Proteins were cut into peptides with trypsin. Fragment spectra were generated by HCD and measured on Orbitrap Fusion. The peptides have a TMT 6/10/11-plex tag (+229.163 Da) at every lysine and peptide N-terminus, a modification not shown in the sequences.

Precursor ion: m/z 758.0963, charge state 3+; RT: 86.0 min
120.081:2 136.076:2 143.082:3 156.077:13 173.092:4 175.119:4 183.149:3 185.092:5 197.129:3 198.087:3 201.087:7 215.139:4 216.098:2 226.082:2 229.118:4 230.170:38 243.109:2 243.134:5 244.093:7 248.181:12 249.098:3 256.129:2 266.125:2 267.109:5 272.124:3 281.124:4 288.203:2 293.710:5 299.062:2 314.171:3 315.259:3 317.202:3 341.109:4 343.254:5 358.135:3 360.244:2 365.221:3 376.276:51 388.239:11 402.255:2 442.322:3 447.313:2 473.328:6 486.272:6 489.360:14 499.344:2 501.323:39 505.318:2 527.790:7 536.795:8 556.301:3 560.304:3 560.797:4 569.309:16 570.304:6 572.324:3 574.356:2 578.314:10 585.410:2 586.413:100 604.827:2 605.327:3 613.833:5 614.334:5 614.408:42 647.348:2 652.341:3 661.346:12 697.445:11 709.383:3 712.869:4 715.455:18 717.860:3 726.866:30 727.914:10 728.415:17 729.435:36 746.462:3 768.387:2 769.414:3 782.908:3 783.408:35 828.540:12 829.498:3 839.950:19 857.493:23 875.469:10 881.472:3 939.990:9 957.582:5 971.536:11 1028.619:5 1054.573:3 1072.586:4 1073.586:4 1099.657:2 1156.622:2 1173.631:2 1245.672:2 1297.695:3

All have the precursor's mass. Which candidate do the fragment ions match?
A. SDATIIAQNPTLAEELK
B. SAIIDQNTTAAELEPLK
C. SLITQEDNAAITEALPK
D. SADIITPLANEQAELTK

SAIIDQNTTAAELEPLK, labeled B. Matched fragment ions of the b and y series: 3 for A, 18 for B, 5 for C and 4 for D.

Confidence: 0.99
Labelled peaks:
| m/z | ion |
|---|---|
| 143.082 | internal AA |
| 173.092 | internal TA |
| 198.087 | internal NT-H2O |
| 201.087 | internal AE |
| 215.139 | internal EL-CO |
| 216.098 | internal NT |
| 229.118 | internal ID |
| 230.170 | tag ion |
| 243.109 | internal QN |
| 243.134 | internal EL |
| 244.093 | internal DQ |
| 272.124 | internal AAE |
| 293.710 | y3^2 |
| 314.171 | internal AEL |
| 317.202 | b1 |
| 358.135 | internal DQN |
| 360.244 | a2 |
| 376.276 | y1 |
| 388.239 | b2 |
| 473.328 | a3 |
| 489.360 | y2 |
| 501.323 | b3 |
| 586.413 | y3 |
| 614.408 | b4 |
| 697.445 | y4-H2O |
| 715.455 | y4 |
| 729.435 | b5 |
| 828.540 | y5 |
| 829.498 | a6 |
| 857.493 | b6 |
| 957.582 | y6 |
| 971.536 | b7 |
| 1028.619 | y7 |
| 1054.573 | b8-H2O |
| 1072.586 | b8 |
| 1073.586 | b8 M+1 |
| 1099.657 | y8 |
| 1173.631 | b9 |
| 1297.695 | b11-H2O |